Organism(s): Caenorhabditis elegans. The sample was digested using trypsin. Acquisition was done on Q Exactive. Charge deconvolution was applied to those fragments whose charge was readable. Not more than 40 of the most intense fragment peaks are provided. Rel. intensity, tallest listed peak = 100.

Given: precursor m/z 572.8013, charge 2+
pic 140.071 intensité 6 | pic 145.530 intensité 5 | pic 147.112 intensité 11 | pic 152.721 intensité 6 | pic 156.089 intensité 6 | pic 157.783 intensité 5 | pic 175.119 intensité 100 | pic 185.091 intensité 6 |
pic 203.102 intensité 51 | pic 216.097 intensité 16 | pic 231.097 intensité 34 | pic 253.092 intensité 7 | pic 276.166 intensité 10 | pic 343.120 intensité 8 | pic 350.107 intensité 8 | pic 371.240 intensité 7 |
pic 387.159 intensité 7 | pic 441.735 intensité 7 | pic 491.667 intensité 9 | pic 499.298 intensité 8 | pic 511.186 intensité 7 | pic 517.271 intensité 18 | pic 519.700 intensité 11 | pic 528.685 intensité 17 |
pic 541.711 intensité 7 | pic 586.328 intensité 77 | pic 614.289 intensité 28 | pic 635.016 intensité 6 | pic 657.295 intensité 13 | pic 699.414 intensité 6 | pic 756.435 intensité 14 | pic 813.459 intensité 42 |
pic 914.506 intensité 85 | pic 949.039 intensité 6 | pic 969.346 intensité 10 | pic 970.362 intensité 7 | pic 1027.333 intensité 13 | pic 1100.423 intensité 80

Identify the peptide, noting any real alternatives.
TETGGLSGAPVR 99%

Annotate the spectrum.
y1 = 175.119, a2 = 203.102, int(TGG) = 216.097, b2 = 231.097, y3 = 371.240, y5 = 499.298, y6 = 586.328, y7 = 699.414, y8 = 756.435, y9 = 813.459, y10 = 914.506

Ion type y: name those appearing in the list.
y1, y3, y5, y6, y7, y8, y9 and y10.

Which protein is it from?
Dihydroorotate dehydrogenase (quinone), mitochondrial (dhod-1, O01815), residues 311 to 322.

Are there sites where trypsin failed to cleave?
No, none.